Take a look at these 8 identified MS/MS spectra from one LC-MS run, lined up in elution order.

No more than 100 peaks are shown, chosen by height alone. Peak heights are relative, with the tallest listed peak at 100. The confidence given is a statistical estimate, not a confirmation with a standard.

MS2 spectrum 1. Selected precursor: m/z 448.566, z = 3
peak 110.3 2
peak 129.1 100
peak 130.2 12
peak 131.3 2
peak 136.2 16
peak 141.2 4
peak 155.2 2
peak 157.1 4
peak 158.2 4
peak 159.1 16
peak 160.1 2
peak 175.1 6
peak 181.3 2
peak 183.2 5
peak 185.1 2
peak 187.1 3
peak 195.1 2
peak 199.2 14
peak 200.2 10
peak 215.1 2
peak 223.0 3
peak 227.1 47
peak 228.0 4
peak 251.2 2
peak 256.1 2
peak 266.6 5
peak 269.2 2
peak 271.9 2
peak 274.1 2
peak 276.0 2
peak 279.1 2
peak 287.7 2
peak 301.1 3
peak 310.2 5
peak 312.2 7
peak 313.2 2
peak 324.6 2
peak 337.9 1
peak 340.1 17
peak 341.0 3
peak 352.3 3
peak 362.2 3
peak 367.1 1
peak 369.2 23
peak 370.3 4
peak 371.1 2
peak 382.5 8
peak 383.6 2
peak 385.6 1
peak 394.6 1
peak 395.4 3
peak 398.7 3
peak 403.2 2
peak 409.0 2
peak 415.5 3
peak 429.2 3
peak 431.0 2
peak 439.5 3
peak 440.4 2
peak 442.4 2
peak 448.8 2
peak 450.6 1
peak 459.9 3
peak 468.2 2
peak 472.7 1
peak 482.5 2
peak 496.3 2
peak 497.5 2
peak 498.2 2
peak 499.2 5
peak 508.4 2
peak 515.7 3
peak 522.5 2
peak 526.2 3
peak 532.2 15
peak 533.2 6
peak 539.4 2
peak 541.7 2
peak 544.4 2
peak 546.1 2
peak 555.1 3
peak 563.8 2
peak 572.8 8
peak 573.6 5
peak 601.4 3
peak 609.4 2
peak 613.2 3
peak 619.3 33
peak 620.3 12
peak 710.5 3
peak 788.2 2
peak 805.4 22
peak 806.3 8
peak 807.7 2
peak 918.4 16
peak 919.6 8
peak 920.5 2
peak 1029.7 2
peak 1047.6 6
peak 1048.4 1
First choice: AKPEIWSYGHR
P(correct): 99%
Chemical formula: C62H90N18O16
Matched peaks:
  136.2 Imm-Y
  159.1 Imm-W
  175.1 y1
  183.2 b2-NH3
  185.1 y3++
  266.6 y4++
  310.2 y5++
  312.2 y2
  369.2 y3
  370.3 y3 iso1
  382.5 y9+++
  459.9 y7++
  532.2 y4
  533.2 y4 iso1
  572.8 y9++
  619.3 y5
  620.3 y5 iso1
  805.4 y6
  806.3 y6 iso1
  918.4 y7
  919.6 y7 iso1
  1047.6 y8
  1048.4 y8 iso1

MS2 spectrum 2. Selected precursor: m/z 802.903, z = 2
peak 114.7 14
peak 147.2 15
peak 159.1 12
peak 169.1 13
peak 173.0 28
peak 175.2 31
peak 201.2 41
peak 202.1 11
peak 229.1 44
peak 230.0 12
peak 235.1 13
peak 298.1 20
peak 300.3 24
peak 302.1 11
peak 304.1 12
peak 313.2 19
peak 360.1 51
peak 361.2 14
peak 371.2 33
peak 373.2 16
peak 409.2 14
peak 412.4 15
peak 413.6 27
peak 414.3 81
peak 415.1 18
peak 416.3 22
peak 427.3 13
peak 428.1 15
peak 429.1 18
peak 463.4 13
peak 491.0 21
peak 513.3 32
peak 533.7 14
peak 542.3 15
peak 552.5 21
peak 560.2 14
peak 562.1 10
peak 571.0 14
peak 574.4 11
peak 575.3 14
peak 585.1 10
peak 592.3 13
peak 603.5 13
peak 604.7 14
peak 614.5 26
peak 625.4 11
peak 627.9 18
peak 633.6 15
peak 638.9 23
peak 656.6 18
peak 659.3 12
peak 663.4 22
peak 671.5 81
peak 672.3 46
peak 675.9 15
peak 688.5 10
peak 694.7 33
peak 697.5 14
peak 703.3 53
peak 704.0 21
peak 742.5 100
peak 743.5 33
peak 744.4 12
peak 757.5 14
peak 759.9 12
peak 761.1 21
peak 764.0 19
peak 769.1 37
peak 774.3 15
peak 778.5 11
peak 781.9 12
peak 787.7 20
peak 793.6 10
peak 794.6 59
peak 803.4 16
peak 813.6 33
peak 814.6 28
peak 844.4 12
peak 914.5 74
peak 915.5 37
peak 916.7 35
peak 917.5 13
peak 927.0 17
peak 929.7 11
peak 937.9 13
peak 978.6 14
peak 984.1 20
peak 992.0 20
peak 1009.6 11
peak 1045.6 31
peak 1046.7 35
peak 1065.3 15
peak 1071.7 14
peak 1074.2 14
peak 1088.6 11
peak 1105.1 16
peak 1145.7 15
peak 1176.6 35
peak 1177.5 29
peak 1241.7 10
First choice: SLPMMMTAAGTVPAAR
P(correct): 99%
Chemical formula: C67H117N19O20S3
Matched peaks:
  175.2 y1
  201.2 b2
  298.1 b3
  414.3 y4
  415.1 y4 iso1
  429.1 b4
  513.3 y5
  542.3 b5-H2O
  560.2 b5
  614.5 y6
  663.4 a6
  671.5 y7
  672.3 y7 iso1
  703.3 y14++
  742.5 y8
  743.5 y8 iso1
  774.3 b7-H2O
  813.6 y9
  914.5 y10
  915.5 y10 iso1
  1045.6 y11
  1176.6 y12
  1177.5 y12 iso1

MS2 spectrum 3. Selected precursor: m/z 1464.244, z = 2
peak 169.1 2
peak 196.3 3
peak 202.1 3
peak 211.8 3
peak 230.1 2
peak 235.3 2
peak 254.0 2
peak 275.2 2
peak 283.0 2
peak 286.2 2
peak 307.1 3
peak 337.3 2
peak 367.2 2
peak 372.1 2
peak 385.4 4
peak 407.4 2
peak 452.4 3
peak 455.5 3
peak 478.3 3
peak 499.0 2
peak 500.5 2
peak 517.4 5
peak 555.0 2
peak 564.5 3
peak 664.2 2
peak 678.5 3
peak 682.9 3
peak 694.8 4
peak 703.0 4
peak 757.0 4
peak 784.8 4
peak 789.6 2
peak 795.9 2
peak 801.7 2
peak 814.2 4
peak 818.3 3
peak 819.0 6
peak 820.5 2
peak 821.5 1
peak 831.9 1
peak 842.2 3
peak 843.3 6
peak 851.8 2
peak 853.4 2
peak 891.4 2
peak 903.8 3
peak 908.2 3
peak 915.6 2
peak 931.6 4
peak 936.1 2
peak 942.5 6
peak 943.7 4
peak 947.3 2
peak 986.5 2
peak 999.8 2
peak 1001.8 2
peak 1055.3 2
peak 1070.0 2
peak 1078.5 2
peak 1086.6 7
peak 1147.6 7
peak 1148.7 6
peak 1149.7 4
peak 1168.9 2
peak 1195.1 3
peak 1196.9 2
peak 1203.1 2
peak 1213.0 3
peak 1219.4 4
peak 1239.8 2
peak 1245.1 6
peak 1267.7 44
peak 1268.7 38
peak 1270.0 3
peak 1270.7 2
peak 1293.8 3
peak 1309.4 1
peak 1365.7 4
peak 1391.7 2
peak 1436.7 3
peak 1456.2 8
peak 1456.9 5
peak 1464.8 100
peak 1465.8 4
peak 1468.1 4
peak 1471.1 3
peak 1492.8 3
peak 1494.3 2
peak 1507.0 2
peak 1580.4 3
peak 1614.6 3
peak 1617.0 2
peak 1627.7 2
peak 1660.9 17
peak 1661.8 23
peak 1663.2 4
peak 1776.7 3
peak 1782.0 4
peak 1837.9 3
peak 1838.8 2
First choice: RVEAITQGSPLDPATMIGAQASSEQLEK
P(correct): 90%
Chemical formula: C123H207N35O45S
Source protein: Aldehyde dehydrogenase (aldA, A0A1S1P1Q5)
Protein positions: 325-352
Taxon: Methylorubrum extorquens
Matched peaks:
  367.2 b3-H2O
  517.4 y4
  820.5 y7
  891.4 y8
  942.5 b9
  943.7 b9 iso1
  1147.6 y11
  1148.7 y11 iso1
  1267.7 b12
  1268.7 b12 iso1
  1391.7 y13
  1456.2 precursor-NH3++
  1492.8 y14
  1660.9 y16
  1837.9 b18
  1838.8 b18 iso1

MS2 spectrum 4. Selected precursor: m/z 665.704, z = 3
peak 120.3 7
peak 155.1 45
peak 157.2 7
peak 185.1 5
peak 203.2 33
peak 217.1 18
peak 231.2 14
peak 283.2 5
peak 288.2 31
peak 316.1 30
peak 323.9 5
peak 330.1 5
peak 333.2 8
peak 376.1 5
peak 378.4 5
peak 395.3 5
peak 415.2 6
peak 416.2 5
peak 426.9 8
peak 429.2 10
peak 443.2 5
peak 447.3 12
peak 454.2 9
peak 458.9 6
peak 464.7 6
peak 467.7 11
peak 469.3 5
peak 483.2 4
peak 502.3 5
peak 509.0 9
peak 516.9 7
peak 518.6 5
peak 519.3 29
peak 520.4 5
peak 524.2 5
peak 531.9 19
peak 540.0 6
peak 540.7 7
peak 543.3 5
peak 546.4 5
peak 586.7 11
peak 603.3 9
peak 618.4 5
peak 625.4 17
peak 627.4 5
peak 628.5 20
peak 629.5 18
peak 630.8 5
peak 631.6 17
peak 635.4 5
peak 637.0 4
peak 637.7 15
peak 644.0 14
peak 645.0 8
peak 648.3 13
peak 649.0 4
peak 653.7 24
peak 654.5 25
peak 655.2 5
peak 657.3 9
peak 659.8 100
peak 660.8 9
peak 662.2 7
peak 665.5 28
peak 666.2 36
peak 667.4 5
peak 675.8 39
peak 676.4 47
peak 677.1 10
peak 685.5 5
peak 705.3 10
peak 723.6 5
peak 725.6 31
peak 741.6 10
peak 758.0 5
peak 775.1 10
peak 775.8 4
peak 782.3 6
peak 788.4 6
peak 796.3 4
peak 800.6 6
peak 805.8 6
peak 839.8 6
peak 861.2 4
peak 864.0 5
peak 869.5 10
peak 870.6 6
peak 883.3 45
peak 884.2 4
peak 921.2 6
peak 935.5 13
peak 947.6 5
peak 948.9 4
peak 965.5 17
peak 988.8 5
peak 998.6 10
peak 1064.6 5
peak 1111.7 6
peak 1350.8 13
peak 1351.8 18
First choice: VMSEVVPAAIEKLPQDLR
P(correct): 99%
Chemical formula: C88H151N23O27S
Source protein: UDP-N-acetylglucosamine--N-acetylmuramyl-(pentapeptide) pyrophosphoryl-undecaprenol N-acetylglucosamine transferase (murG, A9VWV3)
Protein positions: 202-219
Taxon: Methylorubrum extorquens
Matched peaks:
  157.2 y1-H2O
  203.2 a2
  231.2 b2
  288.2 y2
  429.2 b4-H2O
  447.3 b4
  546.4 b5
  628.5 y5
  659.8 precursor-H2O+++
  675.8 y12++
  725.6 y13++
  741.6 y6
  775.1 y14++
  869.5 y7
  870.6 y7 iso1
  883.3 y16++
  998.6 y8
  1111.7 y9
  1350.8 y12

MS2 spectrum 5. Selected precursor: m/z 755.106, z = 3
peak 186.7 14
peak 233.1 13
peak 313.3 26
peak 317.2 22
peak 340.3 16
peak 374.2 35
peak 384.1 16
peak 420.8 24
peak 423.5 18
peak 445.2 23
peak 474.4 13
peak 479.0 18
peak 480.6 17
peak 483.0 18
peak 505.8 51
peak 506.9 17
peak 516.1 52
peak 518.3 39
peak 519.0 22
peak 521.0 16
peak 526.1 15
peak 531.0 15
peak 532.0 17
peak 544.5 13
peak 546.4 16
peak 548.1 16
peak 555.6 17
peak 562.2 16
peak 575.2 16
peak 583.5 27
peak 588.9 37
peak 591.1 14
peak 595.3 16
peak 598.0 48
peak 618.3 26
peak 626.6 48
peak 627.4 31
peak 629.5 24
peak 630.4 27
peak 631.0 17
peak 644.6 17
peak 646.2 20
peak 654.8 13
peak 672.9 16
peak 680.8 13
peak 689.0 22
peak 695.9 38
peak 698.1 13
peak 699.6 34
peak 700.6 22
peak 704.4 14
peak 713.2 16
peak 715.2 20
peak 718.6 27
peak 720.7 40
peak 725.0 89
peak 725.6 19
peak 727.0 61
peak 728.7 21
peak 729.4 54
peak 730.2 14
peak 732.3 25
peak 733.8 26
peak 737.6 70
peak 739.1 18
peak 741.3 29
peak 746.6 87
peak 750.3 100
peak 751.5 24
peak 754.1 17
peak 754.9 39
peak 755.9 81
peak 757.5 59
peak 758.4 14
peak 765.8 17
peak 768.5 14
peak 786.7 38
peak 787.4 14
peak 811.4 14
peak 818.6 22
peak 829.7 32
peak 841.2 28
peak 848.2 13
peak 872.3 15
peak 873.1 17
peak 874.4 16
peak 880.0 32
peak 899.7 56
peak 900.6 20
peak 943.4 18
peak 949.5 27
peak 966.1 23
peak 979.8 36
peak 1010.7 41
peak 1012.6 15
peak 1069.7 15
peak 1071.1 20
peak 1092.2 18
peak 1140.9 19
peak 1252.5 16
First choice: RGIGTGAAVGLGIAGLAAGAIAAGAAR
P(correct): 99%
Chemical formula: C97H171N33O29
Source protein: Transmembrane protein (BK022_02320, A0A1S1P9T5)
Protein positions: 54-80
Taxon: Methylorubrum extorquens
Matched peaks:
  317.2 y3
  374.2 y4
  420.8 b10++
  445.2 y5
  505.8 b12++
  588.9 b14-H2O++
  595.3 b7-H2O
  598.0 b14++
  626.6 b15++
  629.5 y7
  718.6 b17++
  757.5 y9
  758.4 y9 iso1
  899.7 y11
  900.6 y11 iso1
  1010.7 b12
  1012.6 y12
  1069.7 y13

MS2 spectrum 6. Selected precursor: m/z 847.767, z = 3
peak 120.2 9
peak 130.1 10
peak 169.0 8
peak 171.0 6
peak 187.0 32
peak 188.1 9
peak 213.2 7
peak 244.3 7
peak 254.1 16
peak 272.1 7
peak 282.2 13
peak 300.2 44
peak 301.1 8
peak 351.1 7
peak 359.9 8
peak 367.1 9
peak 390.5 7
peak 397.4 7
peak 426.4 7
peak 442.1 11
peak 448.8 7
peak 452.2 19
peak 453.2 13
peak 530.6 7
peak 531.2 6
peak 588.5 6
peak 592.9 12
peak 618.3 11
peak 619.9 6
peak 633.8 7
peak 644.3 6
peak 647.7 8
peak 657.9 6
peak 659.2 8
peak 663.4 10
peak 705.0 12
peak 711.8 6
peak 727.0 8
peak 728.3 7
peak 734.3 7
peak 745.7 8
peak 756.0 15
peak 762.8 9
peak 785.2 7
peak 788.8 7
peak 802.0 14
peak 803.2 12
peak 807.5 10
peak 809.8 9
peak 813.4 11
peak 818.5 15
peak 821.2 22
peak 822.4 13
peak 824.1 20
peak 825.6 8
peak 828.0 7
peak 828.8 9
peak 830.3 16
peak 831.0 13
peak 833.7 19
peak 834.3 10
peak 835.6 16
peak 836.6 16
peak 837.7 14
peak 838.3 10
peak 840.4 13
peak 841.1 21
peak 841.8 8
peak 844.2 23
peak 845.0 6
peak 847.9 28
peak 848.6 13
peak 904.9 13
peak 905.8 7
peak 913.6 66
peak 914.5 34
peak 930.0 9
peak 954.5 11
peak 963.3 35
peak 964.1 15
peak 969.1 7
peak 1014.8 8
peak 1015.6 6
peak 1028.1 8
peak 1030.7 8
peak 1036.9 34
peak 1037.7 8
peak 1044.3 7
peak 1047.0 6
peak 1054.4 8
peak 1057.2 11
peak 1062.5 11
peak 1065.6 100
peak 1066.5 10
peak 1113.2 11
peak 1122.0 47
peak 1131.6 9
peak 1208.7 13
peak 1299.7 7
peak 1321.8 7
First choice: EGILGFVGNMMALGHTPAQDEILK
P(correct): 99%
Chemical formula: C112H181N29O34S2
Matched peaks:
  120.2 Imm-F
  130.1 y1-NH3
  169.0 b2-H2O
  187.0 b2
  272.1 a3
  282.2 b3-H2O
  300.2 b3
  452.2 b5-H2O
  762.8 y14++
  828.0 y15++
  913.6 y8 or y17++
  963.3 y18++ or b19++
  1036.9 y19++
  1122.0 y21++
  1131.6 b11-H2O
  1208.7 y11
  1321.8 y12

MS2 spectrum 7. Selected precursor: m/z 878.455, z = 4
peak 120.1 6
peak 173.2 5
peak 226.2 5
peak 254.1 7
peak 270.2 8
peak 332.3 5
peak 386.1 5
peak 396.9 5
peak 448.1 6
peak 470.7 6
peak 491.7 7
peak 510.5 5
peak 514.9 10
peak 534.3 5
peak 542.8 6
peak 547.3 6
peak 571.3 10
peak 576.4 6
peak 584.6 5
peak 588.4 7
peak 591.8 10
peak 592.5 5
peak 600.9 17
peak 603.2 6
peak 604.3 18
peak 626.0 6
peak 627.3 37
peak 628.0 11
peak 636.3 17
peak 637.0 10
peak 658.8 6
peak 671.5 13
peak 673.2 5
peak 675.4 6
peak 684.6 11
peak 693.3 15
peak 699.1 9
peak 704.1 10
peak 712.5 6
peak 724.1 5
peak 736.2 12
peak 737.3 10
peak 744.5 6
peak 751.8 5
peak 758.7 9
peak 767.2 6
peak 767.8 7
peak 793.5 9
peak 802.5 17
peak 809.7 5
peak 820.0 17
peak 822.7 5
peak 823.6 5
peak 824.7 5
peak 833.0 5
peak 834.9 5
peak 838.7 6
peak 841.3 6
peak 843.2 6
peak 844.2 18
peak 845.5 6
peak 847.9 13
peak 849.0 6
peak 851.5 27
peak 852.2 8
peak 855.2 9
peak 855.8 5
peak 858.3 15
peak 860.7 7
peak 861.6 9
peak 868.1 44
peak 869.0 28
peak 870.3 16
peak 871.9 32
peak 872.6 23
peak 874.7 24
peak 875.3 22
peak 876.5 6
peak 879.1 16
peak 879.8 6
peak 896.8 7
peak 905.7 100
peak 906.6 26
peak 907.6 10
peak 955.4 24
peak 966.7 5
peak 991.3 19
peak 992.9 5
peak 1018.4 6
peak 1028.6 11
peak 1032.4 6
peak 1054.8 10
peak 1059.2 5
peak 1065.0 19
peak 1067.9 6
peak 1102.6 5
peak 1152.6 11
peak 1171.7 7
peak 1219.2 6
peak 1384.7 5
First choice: DTASAERSPLATALFAVPGVSGVYFGHDFISVTK
P(correct): 90%
Chemical formula: C160H244N40O49
Matched peaks:
  120.1 Imm-F
  270.2 b3-H2O
  514.9 b10++
  600.9 b12++
  604.3 y17+++
  627.3 b13-H2O++
  636.3 b13++
  693.3 b14++
  851.5 b17++
  905.7 y17++
  955.4 y18++
  1028.6 b10
  1384.7 b14

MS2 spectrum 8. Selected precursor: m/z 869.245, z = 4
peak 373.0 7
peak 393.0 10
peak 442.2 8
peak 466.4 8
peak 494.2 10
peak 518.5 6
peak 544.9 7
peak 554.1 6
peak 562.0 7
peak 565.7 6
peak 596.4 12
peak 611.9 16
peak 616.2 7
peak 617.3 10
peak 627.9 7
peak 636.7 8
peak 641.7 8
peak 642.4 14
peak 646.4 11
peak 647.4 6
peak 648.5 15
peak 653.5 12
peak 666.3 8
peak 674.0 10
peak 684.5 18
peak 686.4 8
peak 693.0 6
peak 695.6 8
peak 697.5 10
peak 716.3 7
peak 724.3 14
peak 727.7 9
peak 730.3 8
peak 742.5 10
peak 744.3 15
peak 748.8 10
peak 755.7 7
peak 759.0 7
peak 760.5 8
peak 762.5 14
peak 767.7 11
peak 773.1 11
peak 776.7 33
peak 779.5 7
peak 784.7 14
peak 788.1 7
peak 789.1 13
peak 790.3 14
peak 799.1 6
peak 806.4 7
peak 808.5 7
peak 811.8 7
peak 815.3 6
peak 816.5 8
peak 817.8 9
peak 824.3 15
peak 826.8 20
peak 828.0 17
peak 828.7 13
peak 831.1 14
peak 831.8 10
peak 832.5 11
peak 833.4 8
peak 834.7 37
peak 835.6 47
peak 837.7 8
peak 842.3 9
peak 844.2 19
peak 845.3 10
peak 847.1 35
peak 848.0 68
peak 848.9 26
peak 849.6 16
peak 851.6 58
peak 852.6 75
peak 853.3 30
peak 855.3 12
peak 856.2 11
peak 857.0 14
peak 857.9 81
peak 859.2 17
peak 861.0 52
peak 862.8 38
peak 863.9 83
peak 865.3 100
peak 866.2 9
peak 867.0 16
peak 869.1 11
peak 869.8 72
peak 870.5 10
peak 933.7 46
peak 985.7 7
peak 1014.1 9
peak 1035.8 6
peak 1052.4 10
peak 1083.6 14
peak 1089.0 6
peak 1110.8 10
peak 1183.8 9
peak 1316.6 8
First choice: LLNDLRPTLFLAQLSNLLAGNISIVHGVTGASR
P(correct): 90%
Chemical formula: C155H261N45O45
Matched peaks:
  393.0 y8++
  442.2 y9++
  684.5 b12++ or y14++
  748.8 b13++
  776.7 y16++
  851.6 y25+++
  933.7 y19++
  1083.6 y11
  1183.8 b10

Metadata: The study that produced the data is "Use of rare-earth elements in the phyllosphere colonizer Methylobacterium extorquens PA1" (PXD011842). Biological source: Methylorubrum extorquens PA1. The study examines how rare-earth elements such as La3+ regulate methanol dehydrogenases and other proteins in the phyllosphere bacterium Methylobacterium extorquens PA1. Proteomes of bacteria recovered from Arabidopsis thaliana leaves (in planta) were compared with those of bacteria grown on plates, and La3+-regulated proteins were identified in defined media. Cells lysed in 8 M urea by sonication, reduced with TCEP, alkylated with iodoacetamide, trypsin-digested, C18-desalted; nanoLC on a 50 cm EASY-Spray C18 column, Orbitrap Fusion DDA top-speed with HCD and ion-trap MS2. Recorded for this sample: strain: PA1; material: bacterial cells; setting: in planta (Arabidopsis thaliana phyllosphere). Enzyme: trypsin. These are HCD spectra acquired on Orbitrap Fusion. Fragment tolerance: 0.5 m/z.